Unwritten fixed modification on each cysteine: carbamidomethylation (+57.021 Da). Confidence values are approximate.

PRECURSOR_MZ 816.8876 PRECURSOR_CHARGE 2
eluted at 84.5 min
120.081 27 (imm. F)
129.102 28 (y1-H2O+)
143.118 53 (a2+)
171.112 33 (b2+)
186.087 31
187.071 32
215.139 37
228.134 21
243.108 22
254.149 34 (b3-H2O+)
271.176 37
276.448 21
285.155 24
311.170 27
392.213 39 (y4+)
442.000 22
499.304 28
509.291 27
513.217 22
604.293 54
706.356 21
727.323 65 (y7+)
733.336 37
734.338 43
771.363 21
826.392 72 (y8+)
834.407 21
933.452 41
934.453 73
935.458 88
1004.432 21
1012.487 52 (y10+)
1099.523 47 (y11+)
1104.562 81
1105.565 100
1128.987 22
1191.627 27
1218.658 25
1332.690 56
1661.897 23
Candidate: IGTDFSSVVGYDGSTK
Confidence in the match: strong
Modified residues: none; Formula: C71H109N17O27; Calculated monoisotopic mass: 1631.7679 Da; Mass error: -4.4 ppm; Matched intensity: 29%; Bond coverage: 6 of 15; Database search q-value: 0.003; Source protein: Presequence protease, mitochondrial (PITRM1, A0A671YWV9); Location: 368-383; Species: Sparus aurata; Order taken from the database: I1-G2, T3-F5, S7-V8, G10-D12, G13-K16

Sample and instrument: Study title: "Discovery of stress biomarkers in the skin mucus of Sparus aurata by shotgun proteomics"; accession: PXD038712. Origin (species): Sparus aurata. Experimental condition: material: skin mucus; treatment: hypoxia. The proteins underwent trypsin digestion. Data were collected on Q Exactive.